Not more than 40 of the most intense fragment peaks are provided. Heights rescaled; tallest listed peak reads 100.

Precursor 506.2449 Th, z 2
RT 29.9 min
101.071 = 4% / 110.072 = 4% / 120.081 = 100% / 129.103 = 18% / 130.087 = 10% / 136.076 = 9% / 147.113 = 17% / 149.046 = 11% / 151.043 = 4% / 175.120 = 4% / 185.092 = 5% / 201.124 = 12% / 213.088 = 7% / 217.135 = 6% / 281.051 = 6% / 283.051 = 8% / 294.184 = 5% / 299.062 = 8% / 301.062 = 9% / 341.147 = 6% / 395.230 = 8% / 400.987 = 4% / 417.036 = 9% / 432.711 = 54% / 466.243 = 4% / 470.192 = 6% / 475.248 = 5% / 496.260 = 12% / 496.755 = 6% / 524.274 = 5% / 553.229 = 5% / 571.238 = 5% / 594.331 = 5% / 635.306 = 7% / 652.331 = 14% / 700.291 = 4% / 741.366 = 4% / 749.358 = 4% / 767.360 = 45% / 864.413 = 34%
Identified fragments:
* 120.081 = Imm-F
* 432.711 = y(7)^2+
* 767.360 = y(6)
* 864.413 = y(7)
* 129.103 = y(1)-18
* 147.113 = y(1)
* 652.331 = y(5)
* 130.087 = y(1)-17
* 395.230 = y(3)
* 213.088 = int. PD
* 635.306 = y(5)-17
* 341.147 = int. PDQ
* 470.192 = int. PDQE
* 217.135 = a(2)
* 294.184 = y(2)
* 571.238 = int. PDQET
* 185.092 = int. PD-28
* 524.274 = y(4)
* 101.071 = Imm-Q
* 700.291 = b(6)-18
Assignment: FPDQETFK
Reliability: 0.99
Formula: C47H66N10O15; Mass error: +4.3 ppm; Bond coverage: 7 of 7; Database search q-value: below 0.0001; Protein: 2-methoxy-6-polyprenyl-1,4-benzoquinol methylase, mitochondrial (COQ5, P49017); Protein positions: 271-278; Organism: Saccharomyces cerevisiae; Observed mass: 1010.475 Da; Order not shown by the fragments: none

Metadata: Sample: Saccharomyces cerevisiae. Sample details: material: mitochondria; genotype: wild type; method: Orbitrap Exploris 480, DDA positive mode. The protease used was trypsin. MS/MS fragmentation: HCD.